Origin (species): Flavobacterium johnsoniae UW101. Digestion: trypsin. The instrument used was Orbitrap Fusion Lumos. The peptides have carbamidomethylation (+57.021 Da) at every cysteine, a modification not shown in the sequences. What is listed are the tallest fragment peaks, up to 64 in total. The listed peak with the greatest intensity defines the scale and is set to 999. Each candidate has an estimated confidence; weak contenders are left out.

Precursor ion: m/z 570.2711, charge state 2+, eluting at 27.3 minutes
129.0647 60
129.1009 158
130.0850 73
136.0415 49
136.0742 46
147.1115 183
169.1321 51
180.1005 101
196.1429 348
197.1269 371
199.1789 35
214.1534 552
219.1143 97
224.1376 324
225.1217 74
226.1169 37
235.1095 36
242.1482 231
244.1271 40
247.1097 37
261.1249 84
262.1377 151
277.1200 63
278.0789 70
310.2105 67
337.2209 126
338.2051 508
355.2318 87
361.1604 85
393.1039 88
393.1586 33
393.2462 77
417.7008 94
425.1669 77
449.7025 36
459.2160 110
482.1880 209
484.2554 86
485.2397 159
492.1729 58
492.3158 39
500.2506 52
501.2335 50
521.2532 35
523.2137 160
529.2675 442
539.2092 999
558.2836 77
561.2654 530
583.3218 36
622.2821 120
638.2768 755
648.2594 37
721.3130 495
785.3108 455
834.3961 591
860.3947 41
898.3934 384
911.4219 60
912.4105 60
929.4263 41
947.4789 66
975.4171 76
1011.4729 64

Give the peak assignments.
mz,ion
147.11,y1+ +K
262.14,y2+ +D
425.17,y3+ +M(+31.99)
482.19,y4+ +G
539.21,y5+ +G
638.28,y6+ +V
785.31,y7+ +M(+15.99)
393.16,y7++
898.39,y8+ +L
449.70,y8++
1011.47,y9+ +L
242.15,b2+ +QL
355.23,b3+ +L
129.10,y1-H2O+
130.09,y1-NH3+
244.13,y2-H2O+
721.31,y7-CH4SO+
361.16,y7-CH4SO++
834.40,y8-CH4SO+
417.70,y8-CH4SO++
947.48,y9-CH4SO+
224.14,b2-H2O+
225.12,b2-NH3+
337.22,b3-H2O+
338.21,b3-NH3+
484.26,b4-H2O+
485.24,b4-NH3+
583.32,b5-H2O+
860.39,b8-H2O+
929.43,b9-CH4SO+
975.42,b9-H2O+
214.15,a2+
561.27,precursor-H2O++
219.11,int(M(+15.99)V-CO)
247.11,int(M(+15.99)V)
261.12,int(LM(+15.99))
278.08,int(GGM(+31.99))
393.10,int(GGM(+31.99)D)

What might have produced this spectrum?
1. QLLM(+15.99)VGGM(+31.99)DK, fairly confident, 90%